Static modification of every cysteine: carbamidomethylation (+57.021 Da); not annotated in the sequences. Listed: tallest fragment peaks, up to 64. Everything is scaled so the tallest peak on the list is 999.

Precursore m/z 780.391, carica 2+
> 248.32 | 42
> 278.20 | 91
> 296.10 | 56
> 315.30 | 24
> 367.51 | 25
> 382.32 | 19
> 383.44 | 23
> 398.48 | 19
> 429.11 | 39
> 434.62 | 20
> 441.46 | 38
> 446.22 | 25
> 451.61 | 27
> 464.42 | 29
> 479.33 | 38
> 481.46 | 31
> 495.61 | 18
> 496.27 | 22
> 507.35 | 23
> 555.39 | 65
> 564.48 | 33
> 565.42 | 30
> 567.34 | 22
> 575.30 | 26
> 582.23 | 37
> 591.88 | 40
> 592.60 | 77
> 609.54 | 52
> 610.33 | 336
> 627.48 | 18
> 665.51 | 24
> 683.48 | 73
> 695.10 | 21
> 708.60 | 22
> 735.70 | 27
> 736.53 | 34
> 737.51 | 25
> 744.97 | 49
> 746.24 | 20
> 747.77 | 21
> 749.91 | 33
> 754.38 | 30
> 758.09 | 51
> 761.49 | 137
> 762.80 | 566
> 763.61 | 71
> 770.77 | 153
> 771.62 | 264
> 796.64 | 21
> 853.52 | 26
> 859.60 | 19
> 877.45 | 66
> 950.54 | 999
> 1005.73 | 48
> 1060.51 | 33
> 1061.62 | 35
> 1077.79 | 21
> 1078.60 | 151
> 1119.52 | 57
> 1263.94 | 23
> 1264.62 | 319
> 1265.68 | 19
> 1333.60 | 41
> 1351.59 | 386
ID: AHSWQPGIQNPYR[Label:13C(6)] [very strong]
Mods: a heavy SILAC label on R13
Molecular formula: C64[13C]6H100N22O19
Calculated monoisotopic mass: 1558.7736 Da
Cleavages seen: 9 of 12
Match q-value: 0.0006
From protein: EH domain-binding protein 1-like protein 1 (Ehbp1l1, Q99MS7)
Protein positions: 55-67
Measured neutral mass: 1558.767 Da
Residues whose order the peaks leave open: G7-I8, P11-R13
Labelled peaks: [(278.20, "b3-H2O"), (296.10, "b3"), (555.39, "y4"), (582.23, "a5"), (610.33, "b5"), (683.48, "y5"), (744.97, "y12^2"), (771.62, "prec-H2O^2"), (853.52, "y7"), (877.45, "b8"), (950.54, "y8"), (1061.62, "y9-NH3"), (1078.60, "y9"), (1119.52, "b10"), (1264.62, "y10"), (1265.68, "y10 isotope"), (1333.60, "y11-H2O"), (1351.59, "y11")]

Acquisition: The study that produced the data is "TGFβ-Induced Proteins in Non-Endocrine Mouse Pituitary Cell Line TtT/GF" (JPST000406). The sample analysed here came from Mus musculus. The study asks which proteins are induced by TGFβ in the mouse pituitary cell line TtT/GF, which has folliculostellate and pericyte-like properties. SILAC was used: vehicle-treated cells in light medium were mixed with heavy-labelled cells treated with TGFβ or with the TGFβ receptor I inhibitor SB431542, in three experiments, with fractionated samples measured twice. Sample conditions: strain: TtT/GF; material: cultured cells; silac mix: vehicle (light) and TGFβ (heavy); fraction: fraction 22. The peptides result from digestion with trypsin. Instrument used: LTQ Orbitrap. Fragment masses are of low resolution, good to about 0.5 m/z.